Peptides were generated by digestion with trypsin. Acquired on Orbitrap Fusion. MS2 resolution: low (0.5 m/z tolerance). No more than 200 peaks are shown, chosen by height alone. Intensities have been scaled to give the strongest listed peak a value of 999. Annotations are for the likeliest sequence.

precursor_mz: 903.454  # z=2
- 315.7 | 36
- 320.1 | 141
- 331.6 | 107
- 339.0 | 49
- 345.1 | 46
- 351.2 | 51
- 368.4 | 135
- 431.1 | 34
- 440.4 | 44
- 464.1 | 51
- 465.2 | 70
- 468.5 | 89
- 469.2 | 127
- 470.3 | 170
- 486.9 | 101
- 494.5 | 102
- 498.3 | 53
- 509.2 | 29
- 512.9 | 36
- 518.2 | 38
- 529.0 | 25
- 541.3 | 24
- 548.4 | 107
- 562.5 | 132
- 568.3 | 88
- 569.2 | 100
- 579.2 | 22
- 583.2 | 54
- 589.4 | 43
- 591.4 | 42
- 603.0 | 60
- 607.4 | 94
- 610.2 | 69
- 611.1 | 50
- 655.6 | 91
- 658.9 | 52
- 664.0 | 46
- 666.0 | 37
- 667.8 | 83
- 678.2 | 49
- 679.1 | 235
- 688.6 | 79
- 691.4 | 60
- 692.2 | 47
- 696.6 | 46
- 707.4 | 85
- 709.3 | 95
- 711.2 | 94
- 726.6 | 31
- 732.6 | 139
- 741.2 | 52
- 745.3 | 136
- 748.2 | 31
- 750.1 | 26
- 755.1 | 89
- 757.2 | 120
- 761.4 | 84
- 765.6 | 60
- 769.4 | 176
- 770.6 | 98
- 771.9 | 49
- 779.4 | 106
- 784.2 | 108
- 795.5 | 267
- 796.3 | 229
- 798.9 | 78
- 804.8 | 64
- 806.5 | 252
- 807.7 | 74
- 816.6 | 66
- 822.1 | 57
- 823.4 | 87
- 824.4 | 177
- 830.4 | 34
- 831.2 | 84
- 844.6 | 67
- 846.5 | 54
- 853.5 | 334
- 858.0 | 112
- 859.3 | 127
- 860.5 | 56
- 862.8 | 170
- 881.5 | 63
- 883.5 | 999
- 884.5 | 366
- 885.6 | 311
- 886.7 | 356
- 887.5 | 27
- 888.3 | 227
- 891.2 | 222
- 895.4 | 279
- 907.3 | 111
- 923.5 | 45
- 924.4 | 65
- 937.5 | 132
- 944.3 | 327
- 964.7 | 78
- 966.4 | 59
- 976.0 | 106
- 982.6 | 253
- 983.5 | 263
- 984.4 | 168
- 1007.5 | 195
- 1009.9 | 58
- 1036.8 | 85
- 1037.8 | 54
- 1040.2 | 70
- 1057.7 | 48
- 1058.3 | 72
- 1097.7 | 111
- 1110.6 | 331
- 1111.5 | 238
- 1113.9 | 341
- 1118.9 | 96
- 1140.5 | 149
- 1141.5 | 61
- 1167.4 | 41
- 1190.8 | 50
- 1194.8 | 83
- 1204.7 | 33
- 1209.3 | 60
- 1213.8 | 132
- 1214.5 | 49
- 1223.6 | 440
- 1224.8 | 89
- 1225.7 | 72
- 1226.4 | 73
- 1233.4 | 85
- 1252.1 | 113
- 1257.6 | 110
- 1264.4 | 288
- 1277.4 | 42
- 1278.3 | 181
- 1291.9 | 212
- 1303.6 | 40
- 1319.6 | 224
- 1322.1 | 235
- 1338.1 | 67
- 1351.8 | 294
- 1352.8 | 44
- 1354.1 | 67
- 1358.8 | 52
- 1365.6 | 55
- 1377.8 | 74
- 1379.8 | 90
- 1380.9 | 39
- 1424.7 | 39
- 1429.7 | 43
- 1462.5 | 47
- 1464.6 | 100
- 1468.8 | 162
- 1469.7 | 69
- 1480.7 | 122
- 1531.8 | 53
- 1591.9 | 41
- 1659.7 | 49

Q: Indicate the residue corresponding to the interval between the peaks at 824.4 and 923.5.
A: Gap of 99.1 observed, consistent with residue mass 99.1 for valine (V).

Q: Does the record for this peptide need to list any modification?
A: No.

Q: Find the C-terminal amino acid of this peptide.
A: R, arginine.

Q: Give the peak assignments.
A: y3 (469.2); y4 (568.3); b6 (696.6); y6 (769.4); y6 isotope (770.6); b7-H2O (806.5); b7-H2O isotope (807.7); b7 (824.4); y7 (883.5); y7 isotope (884.5); b8 (923.5); y8 (982.6); y9 (1110.6); y9 isotope (1111.5); y10 (1223.6); y10 isotope (1224.8); y11 (1351.8); y11 isotope (1352.8); b13 (1468.8); b13 isotope (1469.7)

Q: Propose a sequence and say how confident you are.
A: TPQQQLQVNNSVMYR, 99%

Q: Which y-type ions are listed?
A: y3, y4, y6, y7, y8, y9, y10 and y11.